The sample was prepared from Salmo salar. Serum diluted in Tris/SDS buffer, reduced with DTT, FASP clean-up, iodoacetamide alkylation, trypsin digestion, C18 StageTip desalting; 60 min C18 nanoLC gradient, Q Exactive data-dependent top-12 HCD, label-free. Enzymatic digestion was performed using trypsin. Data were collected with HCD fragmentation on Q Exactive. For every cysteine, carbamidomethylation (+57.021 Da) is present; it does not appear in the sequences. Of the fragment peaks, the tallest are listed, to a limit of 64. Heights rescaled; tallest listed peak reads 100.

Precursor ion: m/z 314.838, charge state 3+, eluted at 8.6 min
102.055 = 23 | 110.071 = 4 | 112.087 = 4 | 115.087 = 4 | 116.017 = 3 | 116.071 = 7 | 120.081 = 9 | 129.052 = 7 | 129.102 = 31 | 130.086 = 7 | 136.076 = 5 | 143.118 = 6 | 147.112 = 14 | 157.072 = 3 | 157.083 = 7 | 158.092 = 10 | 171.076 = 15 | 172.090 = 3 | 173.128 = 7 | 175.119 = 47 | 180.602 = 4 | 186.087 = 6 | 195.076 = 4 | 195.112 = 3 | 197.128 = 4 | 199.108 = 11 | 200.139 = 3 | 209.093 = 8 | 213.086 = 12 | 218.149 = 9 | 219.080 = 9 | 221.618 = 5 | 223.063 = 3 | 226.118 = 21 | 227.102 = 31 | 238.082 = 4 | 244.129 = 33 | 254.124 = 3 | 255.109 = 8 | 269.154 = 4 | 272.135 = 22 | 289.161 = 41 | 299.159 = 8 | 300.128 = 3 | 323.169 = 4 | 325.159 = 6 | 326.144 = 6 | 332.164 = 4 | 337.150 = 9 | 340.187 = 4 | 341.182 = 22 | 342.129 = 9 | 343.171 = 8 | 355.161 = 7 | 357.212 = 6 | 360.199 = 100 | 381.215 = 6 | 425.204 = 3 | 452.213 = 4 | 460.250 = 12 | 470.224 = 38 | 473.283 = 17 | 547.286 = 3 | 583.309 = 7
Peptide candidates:
1. KDPELANR, 99%
PTMs: none | Molecular formula: C39H67N13O14 | Backbone bonds with an ion: 6 of 7 | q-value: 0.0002 | Measured neutral mass: 941.492 Da
Assigned peaks: imm E at 102.055, imm R-NH3 at 112.087, y1-NH3 at 158.092, y3-NH3^2+ at 172.090, y1 at 175.119, y3^2+ at 180.602, int AN at 186.087, int DP at 213.086, b2-H2O at 226.118, b2-NH3 at 227.102, b2 at 244.129, y2-NH3 at 272.135, y2 at 289.161, b3-H2O at 323.169, int PEL at 340.187, b3 at 341.182, int DPE at 342.129, y3-NH3 at 343.171, y3 at 360.199, b4-H2O at 452.213, b4 at 470.224, y4 at 473.283, b5 at 583.309